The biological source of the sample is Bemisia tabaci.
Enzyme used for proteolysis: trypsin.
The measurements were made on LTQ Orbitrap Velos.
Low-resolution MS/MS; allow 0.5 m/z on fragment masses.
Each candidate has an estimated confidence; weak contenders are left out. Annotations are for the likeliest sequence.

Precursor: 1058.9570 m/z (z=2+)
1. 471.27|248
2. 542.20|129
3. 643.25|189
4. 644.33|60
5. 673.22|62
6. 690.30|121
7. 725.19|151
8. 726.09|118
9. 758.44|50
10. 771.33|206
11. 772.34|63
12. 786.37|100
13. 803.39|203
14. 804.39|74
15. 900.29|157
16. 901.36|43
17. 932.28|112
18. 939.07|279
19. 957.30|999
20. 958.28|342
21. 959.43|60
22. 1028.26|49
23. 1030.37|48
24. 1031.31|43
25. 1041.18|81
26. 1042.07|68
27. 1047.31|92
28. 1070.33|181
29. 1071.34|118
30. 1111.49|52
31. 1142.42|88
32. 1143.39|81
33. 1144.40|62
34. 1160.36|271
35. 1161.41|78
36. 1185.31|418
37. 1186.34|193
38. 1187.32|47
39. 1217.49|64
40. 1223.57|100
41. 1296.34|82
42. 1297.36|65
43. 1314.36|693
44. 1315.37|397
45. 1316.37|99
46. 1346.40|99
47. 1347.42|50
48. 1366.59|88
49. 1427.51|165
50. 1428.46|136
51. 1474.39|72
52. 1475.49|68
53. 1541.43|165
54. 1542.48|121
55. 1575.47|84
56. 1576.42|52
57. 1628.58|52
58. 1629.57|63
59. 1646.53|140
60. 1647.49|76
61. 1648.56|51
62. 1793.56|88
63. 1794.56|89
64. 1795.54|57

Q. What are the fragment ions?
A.
mz,ion
957.30,y8
1314.36,y11
1185.31,y10
1315.37,y11 iso1
958.28,y8 iso1
1160.36,b10
471.27,y3
771.33,y6 or y13^2
803.39,b7
1186.34,y10 iso1
643.25,y5
1070.33,y9
1541.43,y13
1427.51,y12
900.29,y7
1646.53,b15
1428.46,y12 iso1
542.20,y4
690.30,b6
1542.48,y13 iso1
1071.34,y9 iso1
932.28,b8
786.37,b7-17
1346.40,b12
1047.31,b9
1794.56,b16 iso1
1793.56,b16
1142.42,b10-18
1575.47,b14
1296.34,y11-18
1161.41,b10 iso1
1647.49,b15 iso1
804.39,b7 iso1
1474.39,b13
1475.49,b13 iso1
1217.49,b11
1629.57,b15-17
673.22,b6-17
644.33,y5 iso1
1628.58,b15-18
1576.42,b14 iso1
1347.42,b12 iso1
1030.37,b9-17
901.36,y7 iso1

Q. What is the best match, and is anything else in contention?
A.
#1 VVDC[Methylthio]LNIEDLGEQTAFC[Methylthio]R (confidence 99%)